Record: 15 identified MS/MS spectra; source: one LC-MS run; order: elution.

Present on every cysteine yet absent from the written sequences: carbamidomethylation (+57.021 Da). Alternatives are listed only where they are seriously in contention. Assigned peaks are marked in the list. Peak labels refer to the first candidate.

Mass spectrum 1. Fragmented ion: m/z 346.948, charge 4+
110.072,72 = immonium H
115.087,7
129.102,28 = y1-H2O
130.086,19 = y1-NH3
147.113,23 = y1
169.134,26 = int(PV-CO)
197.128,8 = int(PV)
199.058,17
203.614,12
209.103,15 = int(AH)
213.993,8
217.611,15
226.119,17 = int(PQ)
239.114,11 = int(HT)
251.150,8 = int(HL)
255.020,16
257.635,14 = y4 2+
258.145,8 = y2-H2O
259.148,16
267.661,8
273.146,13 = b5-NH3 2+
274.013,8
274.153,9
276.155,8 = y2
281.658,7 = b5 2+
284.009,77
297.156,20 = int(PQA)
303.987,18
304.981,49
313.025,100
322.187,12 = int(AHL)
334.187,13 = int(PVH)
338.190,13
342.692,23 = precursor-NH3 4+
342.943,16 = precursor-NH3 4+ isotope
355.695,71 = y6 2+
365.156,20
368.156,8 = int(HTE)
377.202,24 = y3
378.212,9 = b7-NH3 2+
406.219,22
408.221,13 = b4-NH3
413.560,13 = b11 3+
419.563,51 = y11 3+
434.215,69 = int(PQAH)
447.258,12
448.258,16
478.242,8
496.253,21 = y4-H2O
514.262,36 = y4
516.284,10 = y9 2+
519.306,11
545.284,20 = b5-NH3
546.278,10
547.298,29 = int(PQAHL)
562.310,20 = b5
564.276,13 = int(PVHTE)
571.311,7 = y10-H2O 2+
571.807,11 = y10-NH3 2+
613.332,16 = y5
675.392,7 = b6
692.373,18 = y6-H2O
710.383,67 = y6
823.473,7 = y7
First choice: KPQAHLPVHTEK (very strong)
Molecular formula: C62H101N19O17 | Calculated mass: 1383.7623 Da | Share of listed intensity explained: 66% | Protein's organism: Homo sapiens

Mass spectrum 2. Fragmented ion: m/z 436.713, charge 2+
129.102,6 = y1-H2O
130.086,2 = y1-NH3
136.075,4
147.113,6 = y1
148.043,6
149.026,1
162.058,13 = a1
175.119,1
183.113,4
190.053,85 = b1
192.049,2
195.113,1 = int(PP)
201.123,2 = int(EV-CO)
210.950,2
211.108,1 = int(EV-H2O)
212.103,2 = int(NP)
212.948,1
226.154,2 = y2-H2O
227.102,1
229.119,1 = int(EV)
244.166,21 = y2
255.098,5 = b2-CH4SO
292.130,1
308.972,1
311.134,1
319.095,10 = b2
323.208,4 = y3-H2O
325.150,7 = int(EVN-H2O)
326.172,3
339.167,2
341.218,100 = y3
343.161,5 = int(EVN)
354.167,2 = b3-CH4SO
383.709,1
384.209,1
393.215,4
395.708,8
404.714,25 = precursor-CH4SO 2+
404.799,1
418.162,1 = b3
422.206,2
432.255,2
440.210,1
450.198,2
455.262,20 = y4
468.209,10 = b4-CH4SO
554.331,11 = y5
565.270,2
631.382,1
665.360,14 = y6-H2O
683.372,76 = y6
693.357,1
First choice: (+42.01)-M(+15.99)EVNPPK (very strong)
Molecular formula: C37H61N9O13S | Calculated mass: 871.4110 Da | Share of listed intensity explained: 88% | Protein's organism: Homo sapiens

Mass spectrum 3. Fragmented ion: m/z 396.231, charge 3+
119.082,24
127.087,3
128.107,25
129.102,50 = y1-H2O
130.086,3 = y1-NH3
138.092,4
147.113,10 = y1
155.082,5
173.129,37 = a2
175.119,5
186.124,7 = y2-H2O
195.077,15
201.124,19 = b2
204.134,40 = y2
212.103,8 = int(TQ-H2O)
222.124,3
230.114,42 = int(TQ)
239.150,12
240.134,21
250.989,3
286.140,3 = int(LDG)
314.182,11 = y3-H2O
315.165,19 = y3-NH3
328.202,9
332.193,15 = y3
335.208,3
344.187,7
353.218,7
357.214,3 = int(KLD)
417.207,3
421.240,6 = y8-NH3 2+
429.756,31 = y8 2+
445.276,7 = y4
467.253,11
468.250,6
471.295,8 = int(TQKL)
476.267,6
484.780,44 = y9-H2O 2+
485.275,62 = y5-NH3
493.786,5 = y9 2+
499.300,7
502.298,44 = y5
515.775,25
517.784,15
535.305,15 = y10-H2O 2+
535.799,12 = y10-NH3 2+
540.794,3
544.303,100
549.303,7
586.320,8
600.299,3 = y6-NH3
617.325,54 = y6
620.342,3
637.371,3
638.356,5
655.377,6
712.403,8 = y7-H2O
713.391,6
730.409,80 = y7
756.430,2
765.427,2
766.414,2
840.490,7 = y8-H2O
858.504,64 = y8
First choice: VTQKLDGLQGK (very strong)
Molecular formula: C51H91N15O17 | Calculated mass: 1185.6717 Da | Share of listed intensity explained: 66% | Protein's organism: Homo sapiens

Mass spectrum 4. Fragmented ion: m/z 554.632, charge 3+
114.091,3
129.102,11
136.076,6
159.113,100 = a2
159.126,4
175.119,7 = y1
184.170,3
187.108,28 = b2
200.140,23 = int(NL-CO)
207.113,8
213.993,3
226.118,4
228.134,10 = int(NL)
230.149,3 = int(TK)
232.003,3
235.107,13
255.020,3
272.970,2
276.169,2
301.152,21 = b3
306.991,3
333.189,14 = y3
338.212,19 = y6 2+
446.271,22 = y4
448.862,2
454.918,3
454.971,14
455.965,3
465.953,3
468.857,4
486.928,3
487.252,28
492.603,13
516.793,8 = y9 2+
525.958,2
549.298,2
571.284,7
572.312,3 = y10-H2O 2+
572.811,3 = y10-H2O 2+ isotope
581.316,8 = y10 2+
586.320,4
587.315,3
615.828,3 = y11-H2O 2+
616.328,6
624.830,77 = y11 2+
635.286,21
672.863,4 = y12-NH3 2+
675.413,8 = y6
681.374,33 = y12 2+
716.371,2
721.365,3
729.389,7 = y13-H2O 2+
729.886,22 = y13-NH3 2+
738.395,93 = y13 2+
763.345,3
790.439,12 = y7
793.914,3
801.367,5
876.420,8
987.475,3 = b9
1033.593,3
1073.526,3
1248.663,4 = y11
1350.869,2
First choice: SVNLSENKDTKLASR (very strong)
Molecular formula: C68H120N22O26 | Calculated mass: 1660.8744 Da | Share of listed intensity explained: 71% | Protein's organism: Homo sapiens

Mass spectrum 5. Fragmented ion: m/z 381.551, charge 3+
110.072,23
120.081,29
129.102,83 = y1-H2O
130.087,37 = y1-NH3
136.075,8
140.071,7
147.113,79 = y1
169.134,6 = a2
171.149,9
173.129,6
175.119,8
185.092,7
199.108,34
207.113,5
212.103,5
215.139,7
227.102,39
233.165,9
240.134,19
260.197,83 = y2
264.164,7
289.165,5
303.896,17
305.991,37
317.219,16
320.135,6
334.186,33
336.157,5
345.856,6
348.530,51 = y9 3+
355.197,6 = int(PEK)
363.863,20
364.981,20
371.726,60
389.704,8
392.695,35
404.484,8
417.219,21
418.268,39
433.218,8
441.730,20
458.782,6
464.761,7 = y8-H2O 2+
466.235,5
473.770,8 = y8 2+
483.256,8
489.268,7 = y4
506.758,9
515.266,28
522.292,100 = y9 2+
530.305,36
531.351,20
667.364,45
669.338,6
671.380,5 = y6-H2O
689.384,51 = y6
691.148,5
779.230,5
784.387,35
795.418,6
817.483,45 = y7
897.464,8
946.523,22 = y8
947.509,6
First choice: VPEKSINDLK (very strong)
Molecular formula: C50H87N13O17 | Calculated mass: 1141.6343 Da | Share of listed intensity explained: 42% | Protein's organism: Homo sapiens

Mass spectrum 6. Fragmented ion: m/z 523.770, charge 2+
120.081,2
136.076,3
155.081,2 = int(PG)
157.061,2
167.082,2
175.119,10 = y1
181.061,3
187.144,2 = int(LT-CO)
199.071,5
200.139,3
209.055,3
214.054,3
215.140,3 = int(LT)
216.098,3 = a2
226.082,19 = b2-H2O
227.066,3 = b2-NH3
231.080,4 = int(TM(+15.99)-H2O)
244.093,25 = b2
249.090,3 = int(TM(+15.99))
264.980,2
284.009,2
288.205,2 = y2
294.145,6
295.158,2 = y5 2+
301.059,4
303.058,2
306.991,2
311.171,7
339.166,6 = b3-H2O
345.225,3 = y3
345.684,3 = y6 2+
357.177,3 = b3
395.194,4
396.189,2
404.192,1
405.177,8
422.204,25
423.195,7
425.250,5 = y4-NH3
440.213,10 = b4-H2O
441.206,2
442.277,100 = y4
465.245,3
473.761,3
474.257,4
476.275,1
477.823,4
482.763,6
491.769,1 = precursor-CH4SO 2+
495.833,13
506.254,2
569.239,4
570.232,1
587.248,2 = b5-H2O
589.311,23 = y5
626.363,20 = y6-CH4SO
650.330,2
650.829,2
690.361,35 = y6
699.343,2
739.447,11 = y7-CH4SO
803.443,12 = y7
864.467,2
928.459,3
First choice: ENLTM(+15.99)PGLR (very strong)
Molecular formula: C43H75N13O15S | Calculated mass: 1045.5226 Da | Share of listed intensity explained: 67% | Protein's organism: Homo sapiens

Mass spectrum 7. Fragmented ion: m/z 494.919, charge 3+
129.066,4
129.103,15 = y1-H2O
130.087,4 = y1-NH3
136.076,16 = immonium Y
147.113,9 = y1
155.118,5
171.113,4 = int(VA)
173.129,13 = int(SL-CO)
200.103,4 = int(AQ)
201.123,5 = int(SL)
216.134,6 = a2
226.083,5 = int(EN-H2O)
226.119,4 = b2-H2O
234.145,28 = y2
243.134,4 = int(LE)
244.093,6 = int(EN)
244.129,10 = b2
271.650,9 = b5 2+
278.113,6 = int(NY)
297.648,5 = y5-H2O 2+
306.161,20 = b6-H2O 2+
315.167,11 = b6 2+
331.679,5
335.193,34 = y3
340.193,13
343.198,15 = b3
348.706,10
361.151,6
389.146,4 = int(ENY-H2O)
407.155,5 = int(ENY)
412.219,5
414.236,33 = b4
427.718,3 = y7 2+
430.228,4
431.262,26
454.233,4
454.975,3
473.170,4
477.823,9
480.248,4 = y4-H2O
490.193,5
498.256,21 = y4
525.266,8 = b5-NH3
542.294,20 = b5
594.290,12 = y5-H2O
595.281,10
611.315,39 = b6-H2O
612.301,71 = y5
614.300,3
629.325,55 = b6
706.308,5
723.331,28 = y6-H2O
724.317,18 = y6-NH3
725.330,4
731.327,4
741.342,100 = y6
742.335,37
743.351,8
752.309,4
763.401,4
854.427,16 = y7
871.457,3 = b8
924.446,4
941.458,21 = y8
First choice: KDVAQSLENYTSK (very strong)
Molecular formula: C63H103N17O24 | Calculated mass: 1481.7362 Da | Share of listed intensity explained: 79% | Protein's organism: Homo sapiens

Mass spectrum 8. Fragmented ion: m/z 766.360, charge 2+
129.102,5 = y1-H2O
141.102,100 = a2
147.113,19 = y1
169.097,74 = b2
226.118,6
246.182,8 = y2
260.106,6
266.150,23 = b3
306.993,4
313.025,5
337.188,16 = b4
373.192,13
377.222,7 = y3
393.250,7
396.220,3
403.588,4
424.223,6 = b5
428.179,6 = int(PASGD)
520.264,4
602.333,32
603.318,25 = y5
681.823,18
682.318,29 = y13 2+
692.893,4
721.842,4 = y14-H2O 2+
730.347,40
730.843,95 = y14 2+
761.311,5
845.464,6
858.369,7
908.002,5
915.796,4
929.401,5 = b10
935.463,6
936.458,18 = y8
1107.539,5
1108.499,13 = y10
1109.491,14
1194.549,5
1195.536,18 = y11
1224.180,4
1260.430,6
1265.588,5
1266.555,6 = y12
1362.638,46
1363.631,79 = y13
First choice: APPASGDGFEPQ(+0.98)MVK (very strong)
Molecular formula: C67H102N16O23S | Calculated mass: 1530.7024 Da | Share of listed intensity explained: 68% | Protein's organism: Homo sapiens

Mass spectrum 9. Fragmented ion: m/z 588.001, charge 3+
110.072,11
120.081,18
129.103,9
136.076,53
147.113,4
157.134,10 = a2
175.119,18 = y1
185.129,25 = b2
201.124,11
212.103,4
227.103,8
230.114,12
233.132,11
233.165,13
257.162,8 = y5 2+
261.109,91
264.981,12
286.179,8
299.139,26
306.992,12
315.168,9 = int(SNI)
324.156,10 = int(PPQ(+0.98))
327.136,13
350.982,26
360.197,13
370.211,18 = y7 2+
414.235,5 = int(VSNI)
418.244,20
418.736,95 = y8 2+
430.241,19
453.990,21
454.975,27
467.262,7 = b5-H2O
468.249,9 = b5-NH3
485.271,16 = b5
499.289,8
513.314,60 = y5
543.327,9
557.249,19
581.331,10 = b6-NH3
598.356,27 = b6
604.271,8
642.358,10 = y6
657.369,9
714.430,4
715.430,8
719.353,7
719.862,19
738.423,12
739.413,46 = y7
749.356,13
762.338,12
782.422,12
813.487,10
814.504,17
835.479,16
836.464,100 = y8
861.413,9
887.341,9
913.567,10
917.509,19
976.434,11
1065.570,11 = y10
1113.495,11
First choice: IAVSNIVTQPPQ(+0.98)PGAIR (very strong)
Molecular formula: C78H132N22O24 | Calculated mass: 1760.9785 Da | Share of listed intensity explained: 41% | Protein's organism: Homo sapiens

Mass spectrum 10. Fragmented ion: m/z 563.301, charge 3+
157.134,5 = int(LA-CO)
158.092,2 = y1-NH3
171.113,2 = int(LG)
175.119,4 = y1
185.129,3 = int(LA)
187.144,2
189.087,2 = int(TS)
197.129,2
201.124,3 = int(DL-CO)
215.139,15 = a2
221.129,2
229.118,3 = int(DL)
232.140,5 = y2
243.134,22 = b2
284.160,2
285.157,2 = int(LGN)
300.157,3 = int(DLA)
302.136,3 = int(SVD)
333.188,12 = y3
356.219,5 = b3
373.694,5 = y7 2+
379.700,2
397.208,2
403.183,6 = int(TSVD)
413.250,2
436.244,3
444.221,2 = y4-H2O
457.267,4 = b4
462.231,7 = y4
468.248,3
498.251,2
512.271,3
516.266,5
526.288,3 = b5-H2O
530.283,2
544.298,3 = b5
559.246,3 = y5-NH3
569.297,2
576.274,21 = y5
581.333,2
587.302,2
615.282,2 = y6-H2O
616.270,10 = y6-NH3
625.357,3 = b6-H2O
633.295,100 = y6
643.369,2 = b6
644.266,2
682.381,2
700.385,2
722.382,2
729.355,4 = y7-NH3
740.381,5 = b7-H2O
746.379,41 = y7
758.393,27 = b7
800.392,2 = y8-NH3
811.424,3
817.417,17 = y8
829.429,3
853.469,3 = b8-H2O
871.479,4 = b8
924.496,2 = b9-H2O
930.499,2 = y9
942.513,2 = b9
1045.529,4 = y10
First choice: IEITSVDLALGNETGR (very strong)
Molecular formula: C71H122N20O27 | Calculated mass: 1686.8788 Da | Share of listed intensity explained: 88% | Protein's organism: Homo sapiens

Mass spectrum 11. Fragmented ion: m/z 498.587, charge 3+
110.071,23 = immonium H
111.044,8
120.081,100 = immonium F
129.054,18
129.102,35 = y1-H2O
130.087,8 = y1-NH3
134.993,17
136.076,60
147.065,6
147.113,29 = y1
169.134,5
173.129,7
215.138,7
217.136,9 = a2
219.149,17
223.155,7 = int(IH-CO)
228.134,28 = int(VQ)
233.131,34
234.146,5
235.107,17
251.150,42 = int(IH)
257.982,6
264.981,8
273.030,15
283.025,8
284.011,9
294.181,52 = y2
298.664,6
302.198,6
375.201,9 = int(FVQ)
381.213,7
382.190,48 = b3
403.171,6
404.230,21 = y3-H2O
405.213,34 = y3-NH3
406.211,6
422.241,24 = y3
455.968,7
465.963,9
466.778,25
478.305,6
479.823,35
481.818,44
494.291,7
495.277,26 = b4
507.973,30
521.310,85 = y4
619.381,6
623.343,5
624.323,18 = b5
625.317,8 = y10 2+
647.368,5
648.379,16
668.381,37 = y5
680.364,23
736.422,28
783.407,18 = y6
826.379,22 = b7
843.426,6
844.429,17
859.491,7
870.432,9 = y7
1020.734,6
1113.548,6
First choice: MIHLESN(+0.98)FVQFK (very strong)
Molecular formula: C69H104N16O19S | Calculated mass: 1492.7384 Da | Share of listed intensity explained: 55% | Protein's organism: Homo sapiens

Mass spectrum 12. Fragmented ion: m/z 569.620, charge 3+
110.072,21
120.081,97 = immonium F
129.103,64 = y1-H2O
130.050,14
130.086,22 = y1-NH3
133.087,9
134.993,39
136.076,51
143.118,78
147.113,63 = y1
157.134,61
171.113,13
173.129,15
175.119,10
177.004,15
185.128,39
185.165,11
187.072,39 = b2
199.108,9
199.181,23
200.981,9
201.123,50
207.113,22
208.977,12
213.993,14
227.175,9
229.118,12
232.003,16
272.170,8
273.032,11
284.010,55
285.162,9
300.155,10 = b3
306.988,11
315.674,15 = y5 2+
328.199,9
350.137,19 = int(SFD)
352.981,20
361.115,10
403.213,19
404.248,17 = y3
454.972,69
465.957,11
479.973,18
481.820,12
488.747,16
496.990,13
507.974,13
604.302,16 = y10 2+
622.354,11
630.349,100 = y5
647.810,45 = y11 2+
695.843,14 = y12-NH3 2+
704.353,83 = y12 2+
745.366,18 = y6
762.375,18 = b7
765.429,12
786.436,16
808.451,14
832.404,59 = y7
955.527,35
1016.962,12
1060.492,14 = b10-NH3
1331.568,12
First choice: Q(+0.98)GILSFDLSDPEKEK (very strong)
Molecular formula: C75H119N17O28 | Calculated mass: 1705.8410 Da | Share of listed intensity explained: 43% | Protein's organism: Homo sapiens

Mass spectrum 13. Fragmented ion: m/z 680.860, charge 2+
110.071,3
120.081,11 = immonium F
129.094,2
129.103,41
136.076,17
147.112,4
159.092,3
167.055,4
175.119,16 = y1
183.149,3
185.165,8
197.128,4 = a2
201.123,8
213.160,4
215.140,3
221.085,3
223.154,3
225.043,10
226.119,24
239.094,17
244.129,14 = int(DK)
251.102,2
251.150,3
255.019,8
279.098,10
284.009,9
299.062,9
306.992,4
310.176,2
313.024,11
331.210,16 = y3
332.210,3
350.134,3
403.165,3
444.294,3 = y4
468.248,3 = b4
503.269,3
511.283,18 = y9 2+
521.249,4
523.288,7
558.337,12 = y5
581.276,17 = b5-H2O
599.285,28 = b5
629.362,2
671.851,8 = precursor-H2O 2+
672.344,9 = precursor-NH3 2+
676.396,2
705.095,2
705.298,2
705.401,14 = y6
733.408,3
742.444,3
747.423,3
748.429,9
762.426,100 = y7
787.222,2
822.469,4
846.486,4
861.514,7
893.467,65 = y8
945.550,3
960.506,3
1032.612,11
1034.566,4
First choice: (-17.03)-QLDKMGFNIGVR (strong)
Molecular formula: C60H97N17O17S | Calculated mass: 1359.6969 Da | Share of listed intensity explained: 53% | Protein's organism: Homo sapiens

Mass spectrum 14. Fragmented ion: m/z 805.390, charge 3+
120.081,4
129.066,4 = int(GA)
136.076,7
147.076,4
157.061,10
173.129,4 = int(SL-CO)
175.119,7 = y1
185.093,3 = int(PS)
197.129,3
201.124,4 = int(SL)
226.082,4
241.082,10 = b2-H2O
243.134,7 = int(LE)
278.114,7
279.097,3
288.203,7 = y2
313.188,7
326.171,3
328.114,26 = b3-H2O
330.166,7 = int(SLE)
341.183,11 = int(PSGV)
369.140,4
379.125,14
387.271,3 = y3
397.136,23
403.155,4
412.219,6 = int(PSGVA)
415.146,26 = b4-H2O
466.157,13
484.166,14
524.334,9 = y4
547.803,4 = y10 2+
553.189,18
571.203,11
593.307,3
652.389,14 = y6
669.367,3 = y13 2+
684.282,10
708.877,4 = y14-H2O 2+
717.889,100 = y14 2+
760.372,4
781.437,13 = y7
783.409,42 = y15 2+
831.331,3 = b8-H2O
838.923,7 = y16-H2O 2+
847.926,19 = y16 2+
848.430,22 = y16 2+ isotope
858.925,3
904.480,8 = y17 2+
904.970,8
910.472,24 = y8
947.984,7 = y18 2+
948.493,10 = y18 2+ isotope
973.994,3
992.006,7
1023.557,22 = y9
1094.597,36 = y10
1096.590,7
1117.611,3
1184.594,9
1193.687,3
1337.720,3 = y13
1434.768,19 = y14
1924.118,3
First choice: Q(+0.98)ESSSSLEMPSGVALEEGAHVLR (strong); or QESSSSLEMPSGVALEEGAHVLR picked at isotope +1 (very weak)
Molecular formula: C100H164N28O39S | Calculated mass: 2413.1431 Da | Share of listed intensity explained: 70% | Protein's organism: Homo sapiens

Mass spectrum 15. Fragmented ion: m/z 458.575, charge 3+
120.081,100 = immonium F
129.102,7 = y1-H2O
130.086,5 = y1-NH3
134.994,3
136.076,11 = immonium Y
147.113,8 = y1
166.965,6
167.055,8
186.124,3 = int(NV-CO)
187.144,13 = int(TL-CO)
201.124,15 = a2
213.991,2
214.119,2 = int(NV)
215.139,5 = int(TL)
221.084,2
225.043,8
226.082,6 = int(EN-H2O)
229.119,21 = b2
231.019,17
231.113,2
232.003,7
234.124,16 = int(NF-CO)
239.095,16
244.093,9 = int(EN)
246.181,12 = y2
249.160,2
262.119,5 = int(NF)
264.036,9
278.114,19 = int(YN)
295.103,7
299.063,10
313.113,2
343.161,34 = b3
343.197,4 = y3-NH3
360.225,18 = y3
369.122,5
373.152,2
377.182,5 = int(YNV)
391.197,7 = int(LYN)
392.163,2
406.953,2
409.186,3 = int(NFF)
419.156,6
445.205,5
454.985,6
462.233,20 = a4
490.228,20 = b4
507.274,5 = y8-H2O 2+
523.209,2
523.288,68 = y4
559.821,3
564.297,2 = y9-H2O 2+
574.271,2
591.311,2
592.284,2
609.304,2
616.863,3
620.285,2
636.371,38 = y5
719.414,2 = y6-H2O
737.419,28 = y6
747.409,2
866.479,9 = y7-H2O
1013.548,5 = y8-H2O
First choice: VENFFTLYNVK (very strong)
Molecular formula: C66H96N14O18 | Calculated mass: 1372.7027 Da | Share of listed intensity explained: 78% | Protein's organism: Homo sapiens

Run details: Origin (species): Homo sapiens. Protein cleavage by trypsin. MS2 fragmentation method: HCD.